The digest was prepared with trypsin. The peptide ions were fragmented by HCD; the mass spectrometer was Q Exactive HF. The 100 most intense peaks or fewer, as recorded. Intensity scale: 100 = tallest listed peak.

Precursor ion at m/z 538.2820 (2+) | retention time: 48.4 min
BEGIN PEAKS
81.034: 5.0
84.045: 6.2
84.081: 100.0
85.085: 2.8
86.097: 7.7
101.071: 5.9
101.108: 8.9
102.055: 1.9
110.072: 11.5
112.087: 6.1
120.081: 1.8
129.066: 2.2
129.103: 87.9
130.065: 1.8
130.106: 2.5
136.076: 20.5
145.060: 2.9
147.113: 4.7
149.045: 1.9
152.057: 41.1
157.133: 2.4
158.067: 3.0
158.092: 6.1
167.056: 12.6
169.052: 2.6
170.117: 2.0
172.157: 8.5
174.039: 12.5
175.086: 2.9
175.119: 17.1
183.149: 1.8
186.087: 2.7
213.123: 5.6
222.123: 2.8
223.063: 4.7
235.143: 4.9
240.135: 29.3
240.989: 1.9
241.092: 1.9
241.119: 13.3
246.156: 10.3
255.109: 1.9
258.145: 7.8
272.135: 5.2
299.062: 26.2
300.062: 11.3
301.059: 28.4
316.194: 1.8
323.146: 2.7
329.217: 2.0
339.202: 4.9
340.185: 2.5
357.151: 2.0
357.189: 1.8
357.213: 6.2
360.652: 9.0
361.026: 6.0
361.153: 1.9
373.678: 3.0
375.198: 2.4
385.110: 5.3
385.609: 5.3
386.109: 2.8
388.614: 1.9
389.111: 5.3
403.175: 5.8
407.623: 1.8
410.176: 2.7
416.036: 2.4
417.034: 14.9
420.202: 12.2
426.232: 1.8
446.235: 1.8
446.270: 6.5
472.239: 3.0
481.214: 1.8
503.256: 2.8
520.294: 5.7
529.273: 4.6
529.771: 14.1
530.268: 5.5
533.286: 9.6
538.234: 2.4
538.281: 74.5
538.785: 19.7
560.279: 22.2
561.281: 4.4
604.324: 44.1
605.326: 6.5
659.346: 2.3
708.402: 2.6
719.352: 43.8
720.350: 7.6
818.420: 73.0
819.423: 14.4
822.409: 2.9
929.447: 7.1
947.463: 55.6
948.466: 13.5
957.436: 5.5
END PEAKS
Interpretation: KEVDAIMNR
Certainty: very high
Runners-up: -
Modifications: none | Molecular formula: C44H78N14O15S | Monoisotopic mass: 1074.5492 Da | Precursor error: +0.2 ppm | Share of listed intensity explained: 57% | Precursor neutral mass: 1074.549 Da | Residues the ladder does not order: M7-N8
Assignments:
  175.119 y1
  420.202 y3
  533.286 y4
  604.324 y5
  719.352 y6
  818.420 y7
  947.463 y8
  258.145 b2
  357.213 b3
  472.239 b4
  158.092 y1-NH3
  272.135 y2-NH3
  403.175 y3-NH3
  929.447 y8-H2O
  240.135 b2-H2O
  241.119 b2-NH3
  339.202 b3-H2O
  340.185 b3-NH3
  101.108 a1
  329.217 a3
  529.273 parent-H2O^2+
  529.771 parent-NH3^2+
  538.281 parent^2+
  84.045 imm(E-H2O)
  84.081 imm(K-NH3)
  86.097 imm(L/I)
  102.055 imm(E)
  112.087 imm(R-NH3)
  85.085 imm(K-NH3) isotope
  530.268 parent-NH3^2+ isotope
  538.785 parent^2+ isotope
  605.326 y5 isotope
  720.350 y6 isotope
  819.423 y7 isotope
  948.466 y8 isotope